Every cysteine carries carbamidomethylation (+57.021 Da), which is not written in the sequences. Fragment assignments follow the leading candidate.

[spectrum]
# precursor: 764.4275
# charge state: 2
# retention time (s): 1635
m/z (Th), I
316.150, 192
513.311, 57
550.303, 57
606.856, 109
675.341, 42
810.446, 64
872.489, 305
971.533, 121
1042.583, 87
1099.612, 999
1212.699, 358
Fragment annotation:
  1099.612 y10
  1212.699 y11
  872.489 y7
  316.150 b3
  971.533 y8
  606.856 y11²⁺
  1042.583 y9
  550.303 y10²⁺
Shortlist:
1. DSIIGAVPRETLEK, 90%
Precursor error: +6.6 ppm; Bonds covered: 5 of 13; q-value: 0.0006

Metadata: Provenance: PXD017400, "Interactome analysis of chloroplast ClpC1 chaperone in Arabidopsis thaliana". This one is from Arabidopsis thaliana. Conditions of this sample: material: rosette leaf, StrepTactin affinity eluate. The peptides come from proteins digested with trypsin. The instrument used was Q Exactive.